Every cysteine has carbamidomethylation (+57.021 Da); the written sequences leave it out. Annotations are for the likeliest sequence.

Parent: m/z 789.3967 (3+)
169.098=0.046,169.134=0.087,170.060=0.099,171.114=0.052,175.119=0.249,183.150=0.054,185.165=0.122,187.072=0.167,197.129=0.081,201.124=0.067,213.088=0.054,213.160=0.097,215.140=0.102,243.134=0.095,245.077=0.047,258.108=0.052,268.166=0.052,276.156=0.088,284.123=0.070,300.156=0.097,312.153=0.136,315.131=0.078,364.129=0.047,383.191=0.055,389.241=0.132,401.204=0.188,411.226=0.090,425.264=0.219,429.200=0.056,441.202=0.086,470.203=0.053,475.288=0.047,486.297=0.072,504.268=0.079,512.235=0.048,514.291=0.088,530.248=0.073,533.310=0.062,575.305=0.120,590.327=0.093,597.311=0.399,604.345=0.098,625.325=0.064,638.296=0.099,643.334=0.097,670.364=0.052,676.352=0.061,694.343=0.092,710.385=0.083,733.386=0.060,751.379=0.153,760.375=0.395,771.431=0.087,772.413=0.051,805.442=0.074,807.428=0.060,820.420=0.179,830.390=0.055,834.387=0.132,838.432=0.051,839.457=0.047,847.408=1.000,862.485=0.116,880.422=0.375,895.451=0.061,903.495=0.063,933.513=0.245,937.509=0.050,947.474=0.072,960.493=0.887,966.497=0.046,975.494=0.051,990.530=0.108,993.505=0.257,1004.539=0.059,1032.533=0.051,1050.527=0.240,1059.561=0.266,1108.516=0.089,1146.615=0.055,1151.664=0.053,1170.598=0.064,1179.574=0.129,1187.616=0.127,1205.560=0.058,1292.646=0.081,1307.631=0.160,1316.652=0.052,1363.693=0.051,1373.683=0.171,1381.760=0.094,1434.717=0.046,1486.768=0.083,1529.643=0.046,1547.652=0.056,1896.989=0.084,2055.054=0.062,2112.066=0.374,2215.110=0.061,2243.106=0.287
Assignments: internal-AP = 169.098; internal-LG = 171.114; y1 = 175.119; internal-VL-28 = 185.165; internal-DA = 187.072; internal-LS = 201.124; internal-PD = 213.088; internal-VL = 213.160; internal-LE-28 = 215.140; internal-LE = 243.134; internal-EQ = 258.108; internal-PDA = 284.123; internal-ELG = 300.156; internal-GEQ = 315.131; internal-PALE = 411.226; y3 = 425.264; internal-ELGE = 429.200; b4 = 470.203; y5 = 597.311; b6 = 638.296; b7 = 751.379; y6 = 760.375; y7 = 847.408; b8 = 880.422; y8 = 960.493; b9-18 = 975.494; b9 = 993.505; b10 = 1050.527; y9 = 1059.561; y10-17 = 1170.598; b11 = 1179.574; y10 = 1187.616; b12 = 1307.631; y11 = 1316.652; y12 = 1373.683; y13 = 1486.768; y17 = 1896.989
First choice: WPDAPALELGEQVLSYGDLHR
Conf.: high
Precursor error: -0.8 ppm | Intensity explained: 55% | Bond coverage: 14 of 20 | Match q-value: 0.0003 | Species: Streptomyces rimosus | Residues whose order the peaks leave open: W1-A4, P5-A6, G17-D18, L19-H20

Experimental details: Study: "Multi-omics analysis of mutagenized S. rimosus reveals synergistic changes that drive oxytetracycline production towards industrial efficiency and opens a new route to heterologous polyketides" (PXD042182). Species of origin: Streptomyces rimosus subsp. rimosus. Sample details: material: cells. Enzymatic digestion was performed using trypsin. These spectra were measured on Q Exactive HF. The peak lists were processed by MaxQuant, which moves fragments of known charge to their 1+ m/z.